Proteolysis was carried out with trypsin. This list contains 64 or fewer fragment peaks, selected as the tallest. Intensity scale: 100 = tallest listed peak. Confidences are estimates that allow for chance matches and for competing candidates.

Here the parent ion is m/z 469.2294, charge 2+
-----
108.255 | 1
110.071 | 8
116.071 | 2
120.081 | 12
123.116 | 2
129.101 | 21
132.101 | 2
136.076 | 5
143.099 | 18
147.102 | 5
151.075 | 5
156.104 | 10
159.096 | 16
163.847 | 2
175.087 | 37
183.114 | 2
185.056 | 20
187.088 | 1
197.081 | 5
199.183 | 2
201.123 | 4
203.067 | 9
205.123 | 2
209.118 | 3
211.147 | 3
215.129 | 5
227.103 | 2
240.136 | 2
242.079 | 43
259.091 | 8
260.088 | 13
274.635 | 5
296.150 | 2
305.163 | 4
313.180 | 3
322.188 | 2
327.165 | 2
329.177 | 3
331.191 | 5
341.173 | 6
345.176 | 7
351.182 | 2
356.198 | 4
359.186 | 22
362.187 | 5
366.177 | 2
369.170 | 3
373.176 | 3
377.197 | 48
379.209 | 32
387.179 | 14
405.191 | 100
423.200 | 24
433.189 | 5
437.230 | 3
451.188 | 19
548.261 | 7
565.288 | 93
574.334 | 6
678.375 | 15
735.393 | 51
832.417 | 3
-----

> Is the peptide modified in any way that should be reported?
None.

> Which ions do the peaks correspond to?
* 565.288 = y4
* 735.393 = y6
* 242.079 = b3-H2O
* 379.209 = y3
* 185.056 = b2-H2O
* 678.375 = y5
* 260.088 = b3
* 120.081 = F immonium
* 203.067 = b2
* 548.261 = y4-NH3
* 345.176 = a4
* 274.635 = y4-NH3++
* 362.187 = y3-NH3
* 305.163 = y2-NH3
* 373.176 = b4
* 322.188 = y2

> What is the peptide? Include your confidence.
1. DSGLWGFR - 0.99

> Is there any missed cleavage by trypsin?
No site was missed.

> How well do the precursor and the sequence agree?
Theory gives m/z 469.2300; the error is then -1.2 ppm.

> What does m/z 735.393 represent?
The identity of the m/z 735.393 peak is y6: the last 6 residues (GLWGFR), charge 1+.